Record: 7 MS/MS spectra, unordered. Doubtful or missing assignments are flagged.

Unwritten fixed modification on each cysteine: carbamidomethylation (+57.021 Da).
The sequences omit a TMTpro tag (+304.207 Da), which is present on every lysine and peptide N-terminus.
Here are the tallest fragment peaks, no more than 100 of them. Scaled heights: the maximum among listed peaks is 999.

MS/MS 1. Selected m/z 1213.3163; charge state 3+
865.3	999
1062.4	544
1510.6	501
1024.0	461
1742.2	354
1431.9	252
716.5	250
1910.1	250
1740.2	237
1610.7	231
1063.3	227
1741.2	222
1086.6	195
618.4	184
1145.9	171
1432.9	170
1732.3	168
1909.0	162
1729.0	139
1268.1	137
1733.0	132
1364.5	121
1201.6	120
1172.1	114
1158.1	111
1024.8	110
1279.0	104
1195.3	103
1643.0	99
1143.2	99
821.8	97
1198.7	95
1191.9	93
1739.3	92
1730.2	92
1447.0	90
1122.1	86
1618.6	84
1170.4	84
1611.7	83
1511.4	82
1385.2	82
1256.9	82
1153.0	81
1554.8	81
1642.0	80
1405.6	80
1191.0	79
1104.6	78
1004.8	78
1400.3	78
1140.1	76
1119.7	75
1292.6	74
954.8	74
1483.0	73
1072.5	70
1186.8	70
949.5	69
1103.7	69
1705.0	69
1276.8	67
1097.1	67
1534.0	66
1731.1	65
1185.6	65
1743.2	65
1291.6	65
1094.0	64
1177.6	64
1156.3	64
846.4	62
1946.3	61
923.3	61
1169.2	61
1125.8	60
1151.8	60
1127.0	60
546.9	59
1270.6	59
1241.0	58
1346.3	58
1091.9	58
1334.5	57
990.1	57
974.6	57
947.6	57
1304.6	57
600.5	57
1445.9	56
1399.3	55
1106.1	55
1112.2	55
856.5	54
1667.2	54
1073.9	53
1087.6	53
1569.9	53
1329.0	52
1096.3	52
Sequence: LSLPMQETQLCSTDSPLPLEKEEQVR as its M+1 isotope - leaning / LSLPMQETQLCSTDSPLPLEKEEQ[Deamidated]VR - doubtful / LSLPMQETQ[Deamidated]LCSTDSPLPLEKEEQVR - doubtful
Precursor neutral mass: 3636.927 Da (M+1 peak)
Annotated peaks (top candidate): 865.3 [y12^2], 1510.6 [y23^2], 1431.9 [y9], 716.5 [y9^2], 1610.7 [y25^2], 1086.6 [b7-NH3], 618.4 [b3], 1432.9 [y9 isotope], 1732.3 [b25^2], 1909.0 [b14], 1729.0 [y12], 1268.1 [y19^2], 1643.0 [y11 isotope], 1143.2 [b18-H2O^2], 821.8 [y11^2], 1730.2 [y12 isotope], 1618.6 [b23^2], 1153.0 [y17^2], 1642.0 [y11], 846.4 [b5], 546.9 [y6^2], 974.6 [b6], 600.5 [b3-H2O], 1445.9 [b10], 1087.6 [b7-NH3 isotope]

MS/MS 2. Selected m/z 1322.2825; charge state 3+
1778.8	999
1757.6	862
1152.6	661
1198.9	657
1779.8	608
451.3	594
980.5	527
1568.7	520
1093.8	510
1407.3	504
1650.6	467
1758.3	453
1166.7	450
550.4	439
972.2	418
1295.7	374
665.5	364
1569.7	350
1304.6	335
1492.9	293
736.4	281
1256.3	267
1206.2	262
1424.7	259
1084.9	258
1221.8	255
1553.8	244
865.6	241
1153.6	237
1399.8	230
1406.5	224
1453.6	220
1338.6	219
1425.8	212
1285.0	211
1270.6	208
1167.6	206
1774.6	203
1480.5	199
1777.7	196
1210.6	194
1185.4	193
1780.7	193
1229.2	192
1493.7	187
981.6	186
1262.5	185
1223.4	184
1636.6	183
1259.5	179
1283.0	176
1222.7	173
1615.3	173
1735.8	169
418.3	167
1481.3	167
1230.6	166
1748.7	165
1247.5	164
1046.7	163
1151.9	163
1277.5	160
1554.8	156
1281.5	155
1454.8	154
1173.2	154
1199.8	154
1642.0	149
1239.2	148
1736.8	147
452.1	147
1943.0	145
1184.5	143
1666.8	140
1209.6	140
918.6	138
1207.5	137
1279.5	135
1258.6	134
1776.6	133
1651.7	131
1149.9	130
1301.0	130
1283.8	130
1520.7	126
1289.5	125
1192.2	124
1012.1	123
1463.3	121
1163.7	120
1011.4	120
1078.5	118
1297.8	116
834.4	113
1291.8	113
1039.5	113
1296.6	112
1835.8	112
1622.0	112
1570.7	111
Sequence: IGCSSDDLGEDDPIGWFELEEEWDEADVK as its M+1 isotope - confident
Formula: C161[13C]14H257N35[15N]4O63S
Bonds covered: 23 of 28
Precursor neutral mass: 3963.826 Da (M+1 peak)
Annotated peaks: 1778.8 [b14], 1757.6 [b28^2], 1152.6 [b8], 1198.9 [y17^2], 1779.8 [b14 isotope], 451.3 [y1], 980.5 [y6], 1568.7 [b12], 1093.8 [y15^2], 1650.6 [b26^2], 1166.7 [y7], 550.4 [y2], 972.2 [y13^2], 1295.7 [y8], 665.5 [y3], 1569.7 [b12 isotope], 1492.9 [b23^2], 736.4 [y4], 1256.3 [y18^2], 1206.2 [b19^2], 1424.7 [y9], 1553.8 [y10], 865.6 [y5], 1153.6 [b8 isotope], 1399.8 [b22^2], 1453.6 [b11], 1338.6 [b10], 1425.8 [y9 isotope], 1270.6 [b20^2], 1167.6 [y7 isotope], 981.6 [y6 isotope], 418.3 [b1], 1554.8 [y10 isotope], 1454.8 [b11 isotope], 452.1 [y1 isotope], 1943.0 [y13], 1666.8 [y11], 1209.6 [b9], 918.6 [b15^2], 1520.7 [y23^2], 1463.3 [y22^2], 1011.4 [b16^2 or a7], 1039.5 [b7], 1296.6 [y8 isotope], 1835.8 [b15], 1622.0 [y25^2]

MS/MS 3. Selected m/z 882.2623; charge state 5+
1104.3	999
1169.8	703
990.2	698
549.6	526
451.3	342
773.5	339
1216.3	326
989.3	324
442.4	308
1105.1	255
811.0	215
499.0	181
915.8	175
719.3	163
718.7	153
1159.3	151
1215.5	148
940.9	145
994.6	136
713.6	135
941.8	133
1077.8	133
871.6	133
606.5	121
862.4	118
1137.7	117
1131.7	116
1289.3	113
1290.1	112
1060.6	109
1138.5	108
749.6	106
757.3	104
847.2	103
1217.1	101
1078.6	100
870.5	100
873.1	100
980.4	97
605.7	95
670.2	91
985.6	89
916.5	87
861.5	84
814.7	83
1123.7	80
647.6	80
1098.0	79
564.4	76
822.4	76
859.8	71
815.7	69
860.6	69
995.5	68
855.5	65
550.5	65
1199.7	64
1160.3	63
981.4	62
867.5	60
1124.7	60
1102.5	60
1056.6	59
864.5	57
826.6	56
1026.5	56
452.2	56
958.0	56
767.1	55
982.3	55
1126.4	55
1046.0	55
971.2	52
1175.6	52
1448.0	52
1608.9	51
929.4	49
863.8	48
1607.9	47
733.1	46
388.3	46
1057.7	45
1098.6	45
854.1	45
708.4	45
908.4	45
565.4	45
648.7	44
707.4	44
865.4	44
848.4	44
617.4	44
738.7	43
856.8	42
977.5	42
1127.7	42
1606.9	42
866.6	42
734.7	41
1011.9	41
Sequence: DGEQIEQEEDDEKYIFSDDSSQLTIKK as its M+1 isotope - tentative / DGEQIEQEEDDEKYIFSDDSSQ[Deamidated]LTIKK - doubtful / DGEQ[Deamidated]IEQEEDDEKYIFSDDSSQLTIKK - doubtful
Precursor neutral mass: 4406.275 Da (M+1 peak)
Annotated peaks (top candidate): 1104.3 [b7], 549.6 [y4^2], 451.3 [y1], 989.3 [y12^2], 442.4 [y2^2], 1105.1 [b7 isotope], 499.0 [y3^2], 915.8 [y11^2], 1159.3 [b14^2], 1215.5 [b15^2 or b8-H2O], 713.6 [y7^2], 1077.8 [b13^2], 1289.3 [b16^2], 670.2 [y6^2], 861.5 [b12^2], 814.7 [y9^2], 452.2 [y1 isotope]

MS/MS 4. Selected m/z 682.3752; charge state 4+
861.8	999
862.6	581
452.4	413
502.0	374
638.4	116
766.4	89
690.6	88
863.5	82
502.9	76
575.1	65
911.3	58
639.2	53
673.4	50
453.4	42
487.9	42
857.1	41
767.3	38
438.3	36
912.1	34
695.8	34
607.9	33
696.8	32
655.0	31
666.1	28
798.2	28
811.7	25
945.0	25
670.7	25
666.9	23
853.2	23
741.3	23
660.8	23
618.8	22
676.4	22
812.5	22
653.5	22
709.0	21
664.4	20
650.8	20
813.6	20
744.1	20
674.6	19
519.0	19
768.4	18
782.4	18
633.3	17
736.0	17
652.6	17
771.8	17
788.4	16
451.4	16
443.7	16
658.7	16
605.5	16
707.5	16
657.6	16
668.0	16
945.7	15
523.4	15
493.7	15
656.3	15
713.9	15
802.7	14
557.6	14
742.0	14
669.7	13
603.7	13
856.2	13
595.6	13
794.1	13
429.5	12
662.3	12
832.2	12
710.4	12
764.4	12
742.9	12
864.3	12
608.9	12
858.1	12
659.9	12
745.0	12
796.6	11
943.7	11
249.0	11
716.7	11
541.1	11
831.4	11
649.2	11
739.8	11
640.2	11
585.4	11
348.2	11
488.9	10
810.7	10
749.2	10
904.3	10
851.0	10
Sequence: FADQHVPGSPFSVKVTGEGR as its M+3 isotope - leaning / FADQ[Deamidated]HVPGSPFSVKVTGEGR as its M+2 isotope - doubtful
Precursor neutral mass: 2725.472 Da (M+3 peak)
Annotated peaks (top candidate): 861.8 [y14^2], 452.4 [b5^2 or b1], 502.0 [b6^2], 638.4 [b3], 766.4 [b4], 911.3 [y15^2], 639.2 [b3 isotope], 767.3 [b4 isotope]

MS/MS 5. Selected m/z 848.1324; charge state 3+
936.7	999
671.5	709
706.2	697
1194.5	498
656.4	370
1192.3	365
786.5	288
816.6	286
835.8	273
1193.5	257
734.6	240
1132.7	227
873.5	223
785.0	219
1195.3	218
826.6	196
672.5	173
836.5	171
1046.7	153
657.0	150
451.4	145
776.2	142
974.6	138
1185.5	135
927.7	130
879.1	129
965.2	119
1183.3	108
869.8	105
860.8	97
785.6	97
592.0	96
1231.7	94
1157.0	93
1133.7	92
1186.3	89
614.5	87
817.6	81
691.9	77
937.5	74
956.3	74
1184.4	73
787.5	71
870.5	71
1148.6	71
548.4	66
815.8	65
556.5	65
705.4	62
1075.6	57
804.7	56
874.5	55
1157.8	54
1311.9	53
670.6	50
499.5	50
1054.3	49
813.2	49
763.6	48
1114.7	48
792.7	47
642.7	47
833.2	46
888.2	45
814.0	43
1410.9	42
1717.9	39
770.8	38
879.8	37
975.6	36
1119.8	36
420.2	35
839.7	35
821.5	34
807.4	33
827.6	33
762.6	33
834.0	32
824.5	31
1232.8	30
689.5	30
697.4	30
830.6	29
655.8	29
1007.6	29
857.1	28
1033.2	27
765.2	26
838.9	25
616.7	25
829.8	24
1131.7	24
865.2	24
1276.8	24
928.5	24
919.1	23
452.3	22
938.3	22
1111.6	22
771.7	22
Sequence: MKENAEVGTTSN[Deamidated]GYK - confident
Formula: C91[13C]21H183N21[15N]6O36S
Precursor mass error: +7.4 ppm
Bonds covered: 12 of 14
Precursor neutral mass: 2541.375 Da
Annotated peaks: 936.7 [b12^2], 671.5 [y3], 706.2 [b7^2], 656.4 [b6^2], 786.5 [y4], 835.8 [b10^2], 734.6 [b8^2], 1132.7 [y8], 873.5 [y5], 785.0 [b9^2], 826.6 [b10-H2O^2], 672.5 [y3 isotope], 1046.7 [b14^2], 451.4 [y1], 776.2 [b9-H2O^2], 974.6 [y6], 927.7 [b12-H2O^2], 879.1 [b11^2], 965.2 [b13^2], 592.0 [b5^2], 1231.7 [y9], 1133.7 [y8 isotope], 614.5 [y2], 787.5 [y4 isotope], 556.5 [b4^2], 1075.6 [y7], 874.5 [y5 isotope], 1311.9 [b6], 1054.3 [y14^2], 1114.7 [y8-H2O], 1410.9 [b7], 975.6 [y6 isotope], 1232.8 [y9 isotope], 452.3 [y1 isotope]

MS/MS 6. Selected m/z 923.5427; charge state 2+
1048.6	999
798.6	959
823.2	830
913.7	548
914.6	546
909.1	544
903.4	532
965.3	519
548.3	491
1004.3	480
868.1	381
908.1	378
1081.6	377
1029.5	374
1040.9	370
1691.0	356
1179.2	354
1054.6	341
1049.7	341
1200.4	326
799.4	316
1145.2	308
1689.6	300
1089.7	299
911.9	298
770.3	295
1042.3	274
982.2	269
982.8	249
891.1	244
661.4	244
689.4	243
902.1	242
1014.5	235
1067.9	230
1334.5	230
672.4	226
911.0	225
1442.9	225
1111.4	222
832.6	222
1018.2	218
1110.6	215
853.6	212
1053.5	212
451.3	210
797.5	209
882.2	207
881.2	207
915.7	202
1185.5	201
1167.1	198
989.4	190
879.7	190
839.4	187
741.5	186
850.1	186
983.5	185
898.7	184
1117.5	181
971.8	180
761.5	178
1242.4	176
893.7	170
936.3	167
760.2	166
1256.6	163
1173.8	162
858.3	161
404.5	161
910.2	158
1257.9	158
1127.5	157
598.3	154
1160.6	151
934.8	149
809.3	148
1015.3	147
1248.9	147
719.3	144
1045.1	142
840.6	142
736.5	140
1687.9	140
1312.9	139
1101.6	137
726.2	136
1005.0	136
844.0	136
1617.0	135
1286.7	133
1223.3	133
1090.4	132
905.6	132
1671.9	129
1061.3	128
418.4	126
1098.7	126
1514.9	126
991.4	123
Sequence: VSVELTN[Deamidated]SLFK - confident
Formula: C72[13C]14H142N14[15N]4O25
Precursor mass error: -2.0 ppm
Bonds covered: 8 of 10
Precursor neutral mass: 1845.071 Da
Annotated peaks: 1048.6 [b7], 798.6 [y4], 913.7 [y5], 1049.7 [b7 isotope], 1014.5 [y6], 1442.9 [y10], 832.6 [b5], 451.3 [y1], 1256.6 [y8], 404.5 [b1], 1127.5 [y7], 598.3 [y2], 1248.9 [b9], 719.3 [b4]

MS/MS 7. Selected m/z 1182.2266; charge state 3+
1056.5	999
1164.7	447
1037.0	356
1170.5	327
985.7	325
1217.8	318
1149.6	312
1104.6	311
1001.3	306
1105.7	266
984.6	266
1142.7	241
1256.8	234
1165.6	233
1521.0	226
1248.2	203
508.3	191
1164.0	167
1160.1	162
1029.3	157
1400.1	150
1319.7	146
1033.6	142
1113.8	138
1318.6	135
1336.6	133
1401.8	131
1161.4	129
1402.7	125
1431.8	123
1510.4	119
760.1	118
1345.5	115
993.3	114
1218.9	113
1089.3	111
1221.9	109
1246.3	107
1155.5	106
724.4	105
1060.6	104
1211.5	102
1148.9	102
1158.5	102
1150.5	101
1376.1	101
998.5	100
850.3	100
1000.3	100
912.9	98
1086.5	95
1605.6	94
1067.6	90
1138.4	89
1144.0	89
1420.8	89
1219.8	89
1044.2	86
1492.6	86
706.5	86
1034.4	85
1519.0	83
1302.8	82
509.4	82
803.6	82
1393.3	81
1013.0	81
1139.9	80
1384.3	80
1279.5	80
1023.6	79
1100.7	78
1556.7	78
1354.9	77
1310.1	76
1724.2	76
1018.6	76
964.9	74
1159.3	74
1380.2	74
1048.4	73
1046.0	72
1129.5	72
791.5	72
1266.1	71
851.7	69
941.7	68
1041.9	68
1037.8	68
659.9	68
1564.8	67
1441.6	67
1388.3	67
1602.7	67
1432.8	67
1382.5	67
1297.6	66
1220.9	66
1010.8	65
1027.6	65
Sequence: EALSNLTALTSDSDTDSSSDSDSDTSEGK as its M+1 isotope - fairly confident
Formula: C129[13C]14H233N33[15N]4O66
Bonds covered: 16 of 28
Precursor neutral mass: 3543.658 Da (M+1 peak)
Annotated peaks: 1217.8 [b9], 1104.6 [b8], 1105.7 [b8 isotope], 1142.7 [y8], 1521.0 [b12], 508.3 [y2], 1164.0 [y20^2], 1033.6 [b7], 1113.8 [y19^2], 1318.6 [b10], 1401.8 [b25-H2O^2], 1431.8 [y11], 760.1 [y12^2], 1218.9 [b9 isotope], 724.4 [y4], 1158.5 [b20^2], 912.9 [b15^2], 1605.6 [y13], 706.5 [y4-H2O], 1519.0 [b27^2], 1302.8 [b23^2], 509.4 [y2 isotope], 803.6 [y13^2], 1100.7 [b19^2], 1432.8 [y11 isotope], 1297.6 [y23-H2O^2], 1027.6 [y7]

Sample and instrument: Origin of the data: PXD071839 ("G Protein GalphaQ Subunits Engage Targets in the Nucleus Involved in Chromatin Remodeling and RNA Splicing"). Sample species: Homo sapiens. Biotin labeling (500 µM, 1 h), streptavidin pulldown, on-bead trypsin digestion, TMT10plex labeling, high-pH reversed-phase fractionation into 8 fractions; nano-LC C18 on Orbitrap Fusion with multinotch SPS-MS3; Proteome Discoverer 2.4. Recorded for this sample: strain: HEK293A; material: cells; extract: streptavidin pulldown of biotinylated proteins; multiplexed conditions: Galphaq(Q209L)-TurboID, Galphaq(wild type)-TurboID, TurboID-CaaX control. The proteins had been digested by trypsin. Peptides were fragmented with CID and the spectra were recorded on Orbitrap Fusion. Fragment tolerance: 0.5 m/z.